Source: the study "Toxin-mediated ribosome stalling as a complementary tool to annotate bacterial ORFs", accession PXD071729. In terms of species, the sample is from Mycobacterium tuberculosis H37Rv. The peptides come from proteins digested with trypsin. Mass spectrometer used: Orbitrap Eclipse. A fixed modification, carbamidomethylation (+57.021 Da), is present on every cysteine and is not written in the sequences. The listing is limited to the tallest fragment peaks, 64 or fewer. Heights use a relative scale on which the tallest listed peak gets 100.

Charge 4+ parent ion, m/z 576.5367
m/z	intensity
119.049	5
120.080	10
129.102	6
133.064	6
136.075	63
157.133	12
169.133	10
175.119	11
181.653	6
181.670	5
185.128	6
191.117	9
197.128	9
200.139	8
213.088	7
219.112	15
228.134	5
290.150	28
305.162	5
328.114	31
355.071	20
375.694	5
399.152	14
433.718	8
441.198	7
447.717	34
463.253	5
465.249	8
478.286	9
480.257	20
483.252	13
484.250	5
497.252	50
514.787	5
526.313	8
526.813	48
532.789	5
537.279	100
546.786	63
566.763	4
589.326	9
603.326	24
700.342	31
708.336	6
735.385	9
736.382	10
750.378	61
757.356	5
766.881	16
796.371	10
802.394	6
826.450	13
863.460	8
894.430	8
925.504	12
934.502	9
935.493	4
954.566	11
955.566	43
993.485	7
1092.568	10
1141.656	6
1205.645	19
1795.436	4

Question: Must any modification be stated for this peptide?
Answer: Yes, namely oxidation on M2.

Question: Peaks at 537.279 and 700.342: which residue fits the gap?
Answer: Peak-to-peak difference 163.063; matches tyrosine (Y), residue mass 163.063.

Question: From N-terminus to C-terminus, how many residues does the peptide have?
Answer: A total of 21 residues.

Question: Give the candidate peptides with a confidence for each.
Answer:
* AM(ox)LRPGDHVVIPDDAYGGTFR	confident

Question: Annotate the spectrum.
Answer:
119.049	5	?
120.080	10	imm F
129.102	6	?
133.064	6	?
136.075	63	imm Y
157.133	12	?
169.133	10	?
175.119	11	y1
181.653	6	?
181.670	5	?
185.128	6	?
191.117	9	?
197.128	9	?
200.139	8	?
213.088	7	internal PD
219.112	15	?
228.134	5	?
290.150	28	?
305.162	5	y2-NH3
328.114	31	internal PDD
355.071	20	?
375.694	5	?
399.152	14	internal PDDA
433.718	8	?
441.198	7	internal IPDD
447.717	34	b8++
463.253	5	?
465.249	8	?
478.286	9	?
480.257	20	y4
483.252	13	?
484.250	5	?
497.252	50	b9++
514.787	5	?
526.313	8	?
526.813	48	?
532.789	5	?
537.279	100	y5
546.786	63	b10++
566.763	4	?
589.326	9	?
603.326	24	b11++
700.342	31	y6
708.336	6	?
735.385	9	?
736.382	10	?
750.378	61	?
757.356	5	?
766.881	16	b14++
796.371	10	?
802.394	6	b15++
826.450	13	?
863.460	8	?
894.430	8	b8
925.504	12	?
934.502	9	?
935.493	4	?
954.566	11	?
955.566	43	?
993.485	7	b9
1092.568	10	b10
1141.656	6	b11-CH4SO
1205.645	19	b11
1795.436	4	?
Likely interfering peptide: FAALPYSEVR/2 at m/z 576.81, with b2 219.112, b3 290.150, b7 750.378, y7 863.460, y8 934.502